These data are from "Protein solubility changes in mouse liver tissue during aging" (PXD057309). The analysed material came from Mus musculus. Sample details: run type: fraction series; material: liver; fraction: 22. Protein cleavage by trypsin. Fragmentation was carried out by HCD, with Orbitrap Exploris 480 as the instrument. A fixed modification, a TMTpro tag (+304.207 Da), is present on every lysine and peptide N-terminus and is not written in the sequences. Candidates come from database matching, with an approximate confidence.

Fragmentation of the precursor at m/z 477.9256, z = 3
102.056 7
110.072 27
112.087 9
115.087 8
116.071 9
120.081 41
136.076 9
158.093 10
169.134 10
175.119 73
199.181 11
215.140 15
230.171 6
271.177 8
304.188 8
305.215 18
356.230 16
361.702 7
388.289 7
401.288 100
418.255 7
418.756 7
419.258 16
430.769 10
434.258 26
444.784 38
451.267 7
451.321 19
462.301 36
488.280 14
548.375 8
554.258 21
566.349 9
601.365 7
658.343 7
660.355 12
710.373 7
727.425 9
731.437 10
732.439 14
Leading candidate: FEEDRIYR
Reliability: 0.98
Monoisotopic mass: 1430.7479 Da
Intensity explained: 29%
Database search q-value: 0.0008
Observed mass: 1430.755 Da
Peak assignments: 102.056: imm. E, 112.087: imm. R-NH3, 120.081: imm. F, 136.076: imm. Y, 158.093: y1-NH3, 175.119: y1, 304.188: y4²⁺, 305.215: tag ion, 361.702: y5²⁺, 451.267: y3, 710.373: b3